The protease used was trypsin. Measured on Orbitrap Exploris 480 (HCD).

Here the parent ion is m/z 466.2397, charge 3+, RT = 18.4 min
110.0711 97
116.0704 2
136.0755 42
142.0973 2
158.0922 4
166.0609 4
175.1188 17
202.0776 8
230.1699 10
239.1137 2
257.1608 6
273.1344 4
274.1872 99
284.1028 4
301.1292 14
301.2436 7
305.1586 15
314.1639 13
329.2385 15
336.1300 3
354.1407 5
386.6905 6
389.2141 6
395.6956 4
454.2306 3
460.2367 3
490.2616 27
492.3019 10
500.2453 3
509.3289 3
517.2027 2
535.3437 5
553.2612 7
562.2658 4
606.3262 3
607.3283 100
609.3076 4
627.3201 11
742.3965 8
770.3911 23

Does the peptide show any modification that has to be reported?
Yes, namely a TMT 6/10/11-plex tag on the N-terminus.

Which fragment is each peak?
607.33 [b3]; 274.19 [y2]; 110.07 [imm(H)]; 136.08 [imm(Y)]; 490.26 [y4]; 770.39 [b4]; 175.12 [y1]; 305.16 [y5-H2O²⁺]; 329.24 [b1]; 301.13 [YH internal]; 314.16 [y5²⁺]; 627.32 [y5]; 492.30 [b2]; 230.17 [cleaved tag]; 742.40 [a4]; 301.24 [a1]; 553.26 [b7-H2O²⁺]; 389.21 [y3]; 257.16 [y2-NH3]; 386.69 [y6-H2O²⁺]; 354.14 [HTD internal]; 562.27 [b7²⁺]; 273.13 [YH-CO internal]; 158.09 [y1-NH3]; 609.31 [y5-H2O]; 395.70 [y6²⁺]; 336.13 [HTD-H2O internal]; 460.24 [prec-H2O³⁺]; 454.23 [b5²⁺]; 517.20 [DYHT internal]; 239.11 [HT internal]

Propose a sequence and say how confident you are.
(tmt)-VYDYHTDVR
Estimated confidence: high

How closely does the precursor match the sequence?
By calculation the m/z is 466.2401, which means an error of -0.9 ppm.

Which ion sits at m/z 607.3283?
m/z 607.3283 represents b3, namely the first 3 residues (VYD), charge 1+.

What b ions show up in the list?
b1, b2, b3, b4, b5 and b7.